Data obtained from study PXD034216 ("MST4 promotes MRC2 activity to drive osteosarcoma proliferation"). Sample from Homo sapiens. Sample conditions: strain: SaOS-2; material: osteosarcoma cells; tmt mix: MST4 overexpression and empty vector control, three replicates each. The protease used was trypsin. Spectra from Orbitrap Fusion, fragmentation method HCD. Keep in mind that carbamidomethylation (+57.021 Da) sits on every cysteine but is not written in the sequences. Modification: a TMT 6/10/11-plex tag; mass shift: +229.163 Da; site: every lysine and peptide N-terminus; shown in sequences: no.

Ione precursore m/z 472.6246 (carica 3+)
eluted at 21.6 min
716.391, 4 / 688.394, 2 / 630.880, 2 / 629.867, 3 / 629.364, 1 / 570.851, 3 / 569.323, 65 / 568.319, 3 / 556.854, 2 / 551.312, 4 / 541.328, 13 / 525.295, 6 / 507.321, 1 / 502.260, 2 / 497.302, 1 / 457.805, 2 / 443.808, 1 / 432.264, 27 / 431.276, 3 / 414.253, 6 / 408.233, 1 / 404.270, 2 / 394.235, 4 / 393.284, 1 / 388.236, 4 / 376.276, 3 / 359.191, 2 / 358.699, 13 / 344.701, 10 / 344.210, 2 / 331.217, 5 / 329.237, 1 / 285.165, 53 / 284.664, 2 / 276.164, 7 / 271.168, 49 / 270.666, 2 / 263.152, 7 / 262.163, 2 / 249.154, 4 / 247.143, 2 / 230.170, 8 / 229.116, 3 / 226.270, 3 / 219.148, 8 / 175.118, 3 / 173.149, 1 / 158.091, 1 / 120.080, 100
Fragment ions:
- y1, 175.118
- y2, 276.164
- y4, 502.260
- b1, 329.237
- b3++, 393.284
- b4++, 457.805
- b6++, 570.851
- y1-NH3, 158.091
- cleaved tag, 230.170
Top candidate: VVKEPETR
Reliability: 0.90
Chemical formula: C57[13C]8H112N14[15N]2O18
Monoisotopic mass: 1414.8550 Da
Error: -2.1 ppm
Explained intensity: 6%
Cleavages seen: 5 of 7
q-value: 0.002
Source protein: Lysine-rich nucleolar protein 1 (KNOP1, Q1ED39)
Observed mass: 1414.852 Da
Order taken from the database: V2-K3, P5-E6